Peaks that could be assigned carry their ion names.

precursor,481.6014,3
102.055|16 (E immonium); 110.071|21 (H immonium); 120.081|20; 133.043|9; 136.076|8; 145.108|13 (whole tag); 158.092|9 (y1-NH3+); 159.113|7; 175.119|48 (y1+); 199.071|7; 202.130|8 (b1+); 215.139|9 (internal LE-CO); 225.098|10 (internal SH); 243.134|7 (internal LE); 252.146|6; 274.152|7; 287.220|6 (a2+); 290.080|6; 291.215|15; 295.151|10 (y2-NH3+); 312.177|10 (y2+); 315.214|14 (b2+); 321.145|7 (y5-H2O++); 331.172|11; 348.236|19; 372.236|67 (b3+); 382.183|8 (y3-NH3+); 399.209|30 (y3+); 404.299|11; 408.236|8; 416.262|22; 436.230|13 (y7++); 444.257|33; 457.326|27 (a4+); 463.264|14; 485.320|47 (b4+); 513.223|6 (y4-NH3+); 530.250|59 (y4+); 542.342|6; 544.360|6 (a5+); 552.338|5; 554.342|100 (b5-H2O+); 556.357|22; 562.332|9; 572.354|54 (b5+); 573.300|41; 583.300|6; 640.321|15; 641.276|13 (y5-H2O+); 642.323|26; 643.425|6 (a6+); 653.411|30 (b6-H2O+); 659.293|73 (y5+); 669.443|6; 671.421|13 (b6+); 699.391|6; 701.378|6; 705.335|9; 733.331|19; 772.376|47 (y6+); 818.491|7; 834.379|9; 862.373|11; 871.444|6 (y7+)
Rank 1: (itraq4)-GLGISVLEMSHR [firm, 99%]
Modifications: an iTRAQ 4-plex tag on the N-terminus
Molecular formula: C59[13C]3H107N18[15N]O18S
Monoisotopic mass: 1441.7833 Da
Matched intensity: 66%
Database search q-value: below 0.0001
From protein: Phosphoserine aminotransferase (Psat1, Q99K85)
Protein positions: 34-45
Taxon: Mus musculus
Precursor neutral mass: 1441.782 Da
Order not shown by the fragments: none

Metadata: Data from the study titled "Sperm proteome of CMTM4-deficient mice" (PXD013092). The specimen is from Mus musculus. The sample: material: sperm; itraq mix: Cmtm4 knockout and wild type. Proteins were digested with trypsin. Data were collected on Q Exactive.